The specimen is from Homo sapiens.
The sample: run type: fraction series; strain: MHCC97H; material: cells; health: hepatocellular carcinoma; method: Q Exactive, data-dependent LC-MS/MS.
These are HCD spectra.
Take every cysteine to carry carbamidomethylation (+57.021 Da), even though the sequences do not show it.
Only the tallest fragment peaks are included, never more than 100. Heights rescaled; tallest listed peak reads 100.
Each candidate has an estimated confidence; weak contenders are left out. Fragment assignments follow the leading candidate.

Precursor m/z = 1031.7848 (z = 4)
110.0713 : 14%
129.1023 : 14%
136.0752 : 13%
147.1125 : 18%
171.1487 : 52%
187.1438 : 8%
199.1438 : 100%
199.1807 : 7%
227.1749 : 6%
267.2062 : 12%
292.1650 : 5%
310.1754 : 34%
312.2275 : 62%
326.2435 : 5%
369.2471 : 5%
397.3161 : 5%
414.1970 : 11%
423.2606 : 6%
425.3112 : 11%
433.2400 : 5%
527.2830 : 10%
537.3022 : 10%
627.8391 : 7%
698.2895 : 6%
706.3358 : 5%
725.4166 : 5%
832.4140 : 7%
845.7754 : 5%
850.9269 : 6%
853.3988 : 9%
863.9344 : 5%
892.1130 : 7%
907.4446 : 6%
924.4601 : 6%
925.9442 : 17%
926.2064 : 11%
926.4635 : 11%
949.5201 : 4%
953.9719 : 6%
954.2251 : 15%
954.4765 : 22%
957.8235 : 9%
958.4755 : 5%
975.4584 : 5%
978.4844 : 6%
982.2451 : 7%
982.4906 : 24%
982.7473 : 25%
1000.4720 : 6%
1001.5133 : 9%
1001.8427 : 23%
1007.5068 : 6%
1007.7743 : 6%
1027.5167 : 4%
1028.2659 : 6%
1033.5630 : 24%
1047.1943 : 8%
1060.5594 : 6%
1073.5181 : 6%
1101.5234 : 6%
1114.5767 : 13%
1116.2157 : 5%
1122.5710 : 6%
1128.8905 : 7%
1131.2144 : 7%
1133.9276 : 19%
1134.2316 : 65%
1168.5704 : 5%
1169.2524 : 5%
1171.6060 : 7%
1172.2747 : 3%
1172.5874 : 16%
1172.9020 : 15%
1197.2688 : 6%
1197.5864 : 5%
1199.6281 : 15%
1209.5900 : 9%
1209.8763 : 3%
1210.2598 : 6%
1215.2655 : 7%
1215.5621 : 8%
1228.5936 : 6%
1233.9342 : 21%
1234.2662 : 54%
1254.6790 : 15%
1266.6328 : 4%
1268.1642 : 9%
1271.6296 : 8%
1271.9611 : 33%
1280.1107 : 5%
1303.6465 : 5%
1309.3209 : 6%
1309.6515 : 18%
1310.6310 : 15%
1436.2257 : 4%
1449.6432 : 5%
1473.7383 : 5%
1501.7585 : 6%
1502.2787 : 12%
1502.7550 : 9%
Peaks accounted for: Imm-H at 110.0713, y1-H2O at 129.1023, Imm-Y at 136.0752, y1 at 147.1125, a2 at 171.1487, b2 at 199.1438, internal IL-CO at 199.1807, internal IL at 227.1749, y2-H2O at 292.1650, y2 at 310.1754, b3 at 312.2275, internal VIL at 326.2435, a4 at 397.3161, internal LGQD at 414.1970, y3 at 423.2606, b4 at 425.3112, y4 at 537.3022, y11²⁺ at 627.8391, b7 at 725.4166, y22³⁺ at 845.7754, b16²⁺ at 863.9344, b24³⁺ at 892.1130, b25³⁺ at 924.4601, y34⁴⁺ at 953.9719, y34⁴⁺+i at 954.2251, y34⁴⁺+2i at 954.4765, y35⁴⁺ at 982.2451, y35⁴⁺+i at 982.4906, y35⁴⁺+2i at 982.7473, y27³⁺ at 1001.5133, y27³⁺+i at 1001.8427, precursor-NH3⁴⁺ at 1027.5167, y28³⁺ at 1047.1943, y9 at 1060.5594, y19²⁺ at 1114.5767, y21²⁺ at 1199.6281, y33³⁺ at 1233.9342, y33³⁺+i at 1234.2662, y11 at 1254.6790, y22²⁺ at 1268.1642, y34³⁺ at 1271.6296, y34³⁺+i at 1271.9611, y35³⁺ at 1309.3209, y35³⁺+i at 1309.6515, y27²⁺ at 1501.7585
Proposed peptide: VVILGQDPYHGPNQAHGLCFSVQRPVPPPPSLENIYK [secure]
Elemental formula: C188H287N51O52S
Monoisotopic mass: 4123.1102 Da
Explained intensity: 61%
Bond coverage: 17 of 36
Measured neutral mass: 4123.110 Da
Order not shown by the fragments: G5-D7, P8-Y9, G11-A15, G17-L18, C19-R24, P29-E33